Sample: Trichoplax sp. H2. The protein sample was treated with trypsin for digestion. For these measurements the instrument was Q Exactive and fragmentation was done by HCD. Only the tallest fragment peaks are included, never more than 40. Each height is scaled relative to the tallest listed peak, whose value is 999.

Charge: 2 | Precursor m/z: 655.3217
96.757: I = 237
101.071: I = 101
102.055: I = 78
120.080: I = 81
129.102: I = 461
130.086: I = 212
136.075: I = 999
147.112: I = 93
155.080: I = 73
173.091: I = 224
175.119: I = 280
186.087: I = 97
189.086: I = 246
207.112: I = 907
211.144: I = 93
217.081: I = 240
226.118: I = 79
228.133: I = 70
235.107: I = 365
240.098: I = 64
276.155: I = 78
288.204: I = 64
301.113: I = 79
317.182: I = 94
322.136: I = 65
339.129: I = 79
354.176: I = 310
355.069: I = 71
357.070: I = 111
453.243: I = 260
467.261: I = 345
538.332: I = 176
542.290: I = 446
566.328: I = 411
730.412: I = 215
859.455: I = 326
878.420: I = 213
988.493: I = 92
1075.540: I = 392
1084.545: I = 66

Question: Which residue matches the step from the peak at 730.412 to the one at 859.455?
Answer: Gap: 129.043 | Match: glutamate (E) | Residue mass: 129.043

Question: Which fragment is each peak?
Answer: imm(Y) at 136.075, a2 at 207.112, y9 at 1075.540, b2 at 235.107, y7 at 859.455, y1 at 175.119, internal-SE-28 at 189.086, internal-SE at 217.081, y6 at 730.412, imm(Q) at 101.071, y8 at 988.493, imm(E) at 102.055, internal-NL at 228.133, b3 at 322.136, y2 at 288.204

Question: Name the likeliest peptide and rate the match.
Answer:
#1 AYSEESQNLIR	0.99

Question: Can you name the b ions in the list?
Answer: b2 and b3.

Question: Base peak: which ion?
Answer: m/z 136.075 = imm(Y); the immonium ion of tyrosine.

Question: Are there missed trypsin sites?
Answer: Missed cleavages: none.

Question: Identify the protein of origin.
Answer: Expressed protein (TRIADDRAFT_64012, B3RZH5, Trichoplax adhaerens), residues 40 to 50.